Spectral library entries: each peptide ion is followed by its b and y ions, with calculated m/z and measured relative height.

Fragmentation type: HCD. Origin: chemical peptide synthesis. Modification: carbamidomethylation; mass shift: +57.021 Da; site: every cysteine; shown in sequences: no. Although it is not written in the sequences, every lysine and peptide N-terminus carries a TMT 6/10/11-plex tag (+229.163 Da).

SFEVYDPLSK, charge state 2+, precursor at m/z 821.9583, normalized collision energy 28
317.202 60 b1
376.276 70 y1
463.308 70 y2
464.271 50 b2
593.313 150 b3
673.445 999 y4
692.382 150 b4
788.472 90 y5
855.445 90 b5
951.535 110 y6
970.472 769 b6
1050.603 60 y7
1179.646 30 y8
1180.609 20 b8
1326.714 30 y9

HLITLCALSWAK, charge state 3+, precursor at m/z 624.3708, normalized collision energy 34
297.202 40 b3++
317.200 50 y3++
347.726 240 b4++
367.229 70 b1
376.276 729 y1
404.268 120 b5++
447.313 999 y2
480.313 130 b2
484.283 420 b6++
519.802 340 b7++
576.344 40 b8++
593.397 240 b3
619.860 80 b9++
633.392 619 y3
694.445 190 b4
720.424 629 y4
807.529 160 b5
833.508 100 y5
904.545 50 y6
967.560 60 b6
1038.597 120 b7
1064.576 30 y7
1151.681 30 b8

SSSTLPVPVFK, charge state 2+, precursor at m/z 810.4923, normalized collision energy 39
317.202 170 b1
376.276 390 y1
404.234 130 b2
491.266 200 b3
523.344 440 y2
592.314 659 b4
622.413 40 y3
705.398 649 b5
719.465 999 y4
802.451 110 b6
818.534 50 y5
901.519 240 b7
915.586 340 y6
1028.671 40 y7
1097.640 30 b9
1129.718 10 y8
1216.750 10 y9
1244.709 10 b10
1303.782 10 y10

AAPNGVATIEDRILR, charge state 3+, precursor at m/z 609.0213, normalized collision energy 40
175.119 679 y1
279.198 450 y4++
288.203 90 y2
301.207 380 b1
336.711 190 y5++
372.244 859 b2
401.233 10 y6++
401.287 180 y3
457.775 40 y7++
469.297 20 b3
508.298 40 y8++
543.817 60 y9++
557.388 180 y4
583.340 160 b4
593.351 20 y10++
621.862 60 y11++
640.362 999 b5
672.415 40 y5
678.883 40 y12++
712.888 140 b12++
727.410 340 y13++
739.430 200 b6
762.928 140 y14++
769.430 50 b13++
801.458 40 y6
810.467 130 b7
825.972 100 b14++
911.515 80 b8
914.542 20 y7
1015.589 30 y8
1024.599 20 b9
1086.627 90 y9
1153.641 20 b10
1242.716 10 y11
1268.668 50 b11
1356.759 10 y12

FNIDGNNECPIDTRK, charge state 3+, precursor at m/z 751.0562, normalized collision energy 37
266.692 30 y2++
317.216 999 y3++
374.729 20 y4++
376.276 300 y1
377.239 180 b1
479.798 100 y6++
491.282 330 b2
559.813 190 y7++
604.366 170 b3
633.424 290 y3
681.356 40 y9++
719.393 460 b4
738.377 20 y10++
748.451 60 y4
766.888 360 y11++
776.414 70 b5
824.402 100 y12++
880.944 40 y13++
890.457 140 b6
937.965 70 y14++
938.446 140 b14++
958.588 170 y6
1004.500 100 b7
1118.619 50 y7
1133.542 100 b8
1293.573 50 b9
1532.769 30 y11
1618.737 70 b12